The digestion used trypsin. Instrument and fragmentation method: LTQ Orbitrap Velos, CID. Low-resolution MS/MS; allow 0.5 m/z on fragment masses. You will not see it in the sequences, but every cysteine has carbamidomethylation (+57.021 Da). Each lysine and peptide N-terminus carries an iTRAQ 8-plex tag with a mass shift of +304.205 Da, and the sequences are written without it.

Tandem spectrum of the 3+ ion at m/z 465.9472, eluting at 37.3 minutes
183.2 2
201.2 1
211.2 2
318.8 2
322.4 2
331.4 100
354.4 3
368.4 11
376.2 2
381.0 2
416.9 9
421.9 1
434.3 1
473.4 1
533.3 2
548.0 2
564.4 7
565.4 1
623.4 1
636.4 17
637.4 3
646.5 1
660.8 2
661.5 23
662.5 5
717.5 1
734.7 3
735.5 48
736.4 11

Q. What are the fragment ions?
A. {"y3 2+": 331.4, "b4 2+": 368.4, "y4 2+": 381.0, "b5 2+": 416.9, "y2": 564.4, "y2 isotope": 565.4, "b3": 636.4, "b3 isotope": 637.4, "y3": 661.5, "y3 isotope": 662.5, "b4": 735.5, "b4 isotope": 736.4}

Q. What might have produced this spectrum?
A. ESDVPLK, 95%

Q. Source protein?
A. Myeloid-derived growth factor (Mydgf, A0A8I5ZTQ0, Rattus norvegicus), residues 124 to 130.

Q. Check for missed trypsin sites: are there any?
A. No site was missed.

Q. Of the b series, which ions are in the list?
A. b3, b4 and b5.